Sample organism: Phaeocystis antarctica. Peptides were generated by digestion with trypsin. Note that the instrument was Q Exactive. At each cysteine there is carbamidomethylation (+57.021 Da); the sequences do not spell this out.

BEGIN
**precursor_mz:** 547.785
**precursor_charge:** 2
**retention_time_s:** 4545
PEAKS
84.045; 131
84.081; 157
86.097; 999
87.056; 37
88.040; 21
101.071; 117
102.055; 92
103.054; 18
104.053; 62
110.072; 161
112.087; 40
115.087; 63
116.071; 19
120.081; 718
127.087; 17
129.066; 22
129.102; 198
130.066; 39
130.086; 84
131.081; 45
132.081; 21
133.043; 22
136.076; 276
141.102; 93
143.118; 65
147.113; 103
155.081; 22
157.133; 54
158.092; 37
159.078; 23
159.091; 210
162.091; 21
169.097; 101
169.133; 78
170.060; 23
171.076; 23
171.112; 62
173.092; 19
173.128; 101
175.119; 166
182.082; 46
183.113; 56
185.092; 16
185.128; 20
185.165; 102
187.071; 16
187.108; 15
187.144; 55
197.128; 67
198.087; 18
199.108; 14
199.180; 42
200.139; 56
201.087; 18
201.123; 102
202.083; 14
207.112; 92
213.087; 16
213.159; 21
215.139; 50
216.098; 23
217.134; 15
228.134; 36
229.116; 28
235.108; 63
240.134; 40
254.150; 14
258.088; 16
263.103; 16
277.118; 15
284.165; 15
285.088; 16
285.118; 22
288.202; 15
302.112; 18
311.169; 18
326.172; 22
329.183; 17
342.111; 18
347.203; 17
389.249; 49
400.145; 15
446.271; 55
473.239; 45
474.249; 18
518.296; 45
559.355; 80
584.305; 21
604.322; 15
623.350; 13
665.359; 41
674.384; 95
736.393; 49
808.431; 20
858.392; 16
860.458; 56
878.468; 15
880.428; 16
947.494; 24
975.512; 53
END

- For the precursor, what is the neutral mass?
  The neutral mass is 1093.555 Da, from (m/z − 1.00728) × 2.

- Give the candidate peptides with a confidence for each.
  FSWDIVATR
Probability correct: 0.99
Next best: -

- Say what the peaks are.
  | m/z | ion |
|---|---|
| 86.097 | Imm-L/I |
| 88.040 | Imm-D |
| 112.087 | Imm-R-17 |
| 120.081 | Imm-F |
| 143.118 | internal VA-28 |
| 155.081 | internal AT-18 |
| 158.092 | y1-17 |
| 159.091 | Imm-W |
| 171.112 | internal VA |
| 173.092 | internal AT |
| 175.119 | y1 |
| 185.165 | internal IV-28 |
| 201.123 | internal DI-28 |
| 207.112 | a2 |
| 213.159 | internal IV |
| 229.116 | internal DI |
| 235.108 | b2 |
| 302.112 | internal WD |
| 329.183 | y6-17^2+ |
| 347.203 | y3 |
| 446.271 | y4 |
| 474.249 | y8^2+ |
| 559.355 | y5 |
| 674.384 | y6 |
| 860.458 | y7 |
| 947.494 | y8 |

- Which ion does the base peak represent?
  It is Imm-L/I at m/z 86.097: the immonium ion of leucine or isoleucine.

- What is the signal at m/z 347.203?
  Identity of m/z 347.203: y3 - the last 3 residues (ATR), charge 1+.